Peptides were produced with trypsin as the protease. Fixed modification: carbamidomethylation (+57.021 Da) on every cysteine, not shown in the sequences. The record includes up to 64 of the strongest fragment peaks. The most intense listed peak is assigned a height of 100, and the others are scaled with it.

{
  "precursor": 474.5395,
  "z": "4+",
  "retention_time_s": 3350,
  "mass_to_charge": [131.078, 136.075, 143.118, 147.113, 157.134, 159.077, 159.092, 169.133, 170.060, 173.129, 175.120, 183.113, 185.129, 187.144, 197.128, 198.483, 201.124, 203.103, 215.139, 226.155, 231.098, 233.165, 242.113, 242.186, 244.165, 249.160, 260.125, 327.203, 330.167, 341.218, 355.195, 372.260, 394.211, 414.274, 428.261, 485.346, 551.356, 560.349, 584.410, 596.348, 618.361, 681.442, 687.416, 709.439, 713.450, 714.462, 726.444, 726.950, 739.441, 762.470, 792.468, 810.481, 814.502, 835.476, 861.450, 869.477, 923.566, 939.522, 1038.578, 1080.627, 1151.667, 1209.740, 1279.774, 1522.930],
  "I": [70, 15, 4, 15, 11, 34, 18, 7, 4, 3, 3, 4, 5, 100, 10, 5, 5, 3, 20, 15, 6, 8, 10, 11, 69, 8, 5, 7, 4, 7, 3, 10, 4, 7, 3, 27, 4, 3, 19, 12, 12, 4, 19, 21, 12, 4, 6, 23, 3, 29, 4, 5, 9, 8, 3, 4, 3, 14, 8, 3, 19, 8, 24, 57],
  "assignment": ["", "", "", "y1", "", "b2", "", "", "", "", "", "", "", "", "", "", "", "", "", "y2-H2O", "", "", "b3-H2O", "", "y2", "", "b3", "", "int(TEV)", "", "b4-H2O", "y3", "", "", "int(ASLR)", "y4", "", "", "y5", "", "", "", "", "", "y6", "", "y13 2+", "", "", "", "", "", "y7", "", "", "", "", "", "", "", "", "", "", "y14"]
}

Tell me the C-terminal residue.
Residue: lysine (K).

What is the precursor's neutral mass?
Take the m/z, subtract 1.00728, multiply what remains by 4, and you get 1894.129 Da.

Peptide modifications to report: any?
No modifications to list.

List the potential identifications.
SATLASLRPAITEVLKPK
Confidence: 0.99

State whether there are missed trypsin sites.
Missed cleavages: none.